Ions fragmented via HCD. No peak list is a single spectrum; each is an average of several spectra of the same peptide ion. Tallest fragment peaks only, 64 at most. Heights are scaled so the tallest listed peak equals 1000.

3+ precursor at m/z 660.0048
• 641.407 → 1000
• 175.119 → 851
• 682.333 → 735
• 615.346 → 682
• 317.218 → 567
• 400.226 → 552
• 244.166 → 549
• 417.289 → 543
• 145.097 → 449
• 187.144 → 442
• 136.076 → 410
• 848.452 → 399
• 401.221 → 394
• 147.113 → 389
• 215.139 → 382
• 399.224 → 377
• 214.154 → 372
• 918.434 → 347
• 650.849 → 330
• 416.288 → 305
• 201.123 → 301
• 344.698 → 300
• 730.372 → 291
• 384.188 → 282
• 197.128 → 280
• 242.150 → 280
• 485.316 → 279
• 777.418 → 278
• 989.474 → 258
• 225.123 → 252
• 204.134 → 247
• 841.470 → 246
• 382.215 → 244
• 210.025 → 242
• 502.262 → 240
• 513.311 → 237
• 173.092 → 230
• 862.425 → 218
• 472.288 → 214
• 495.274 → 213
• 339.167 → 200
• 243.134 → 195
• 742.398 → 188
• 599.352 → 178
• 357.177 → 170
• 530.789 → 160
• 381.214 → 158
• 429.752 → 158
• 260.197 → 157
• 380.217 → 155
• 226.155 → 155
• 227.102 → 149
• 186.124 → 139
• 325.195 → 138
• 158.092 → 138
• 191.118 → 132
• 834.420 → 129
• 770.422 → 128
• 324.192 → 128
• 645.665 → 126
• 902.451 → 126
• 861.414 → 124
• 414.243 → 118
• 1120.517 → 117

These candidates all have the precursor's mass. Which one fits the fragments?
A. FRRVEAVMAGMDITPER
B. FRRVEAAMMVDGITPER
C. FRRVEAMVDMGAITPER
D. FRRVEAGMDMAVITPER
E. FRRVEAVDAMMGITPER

It is A, FRRVEAVMAGMDITPER.

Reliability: almost certain, 99%
Assignments: {"y1 +R": 175.119, "y4 +TPE": 502.262, "y5 +I": 615.346, "y6 +D": 730.372, "y7 +M": 861.414, "y8 +G": 918.434, "y9 +A": 989.474, "y10 +M": 1120.517, "b5++": 344.698, "b6++ +A": 380.217, "b7++ +V": 429.752, "b8++ +M": 495.274, "b9++ +A": 530.789, "b12++ +GMD": 682.333, "b16++": 902.451, "y1-NH3": 158.092, "y3-NH3": 384.188, "y6-NH3++": 357.177, "b6-NH3": 742.398, "b7-NH3": 841.470, "internal-VEAV": 399.224}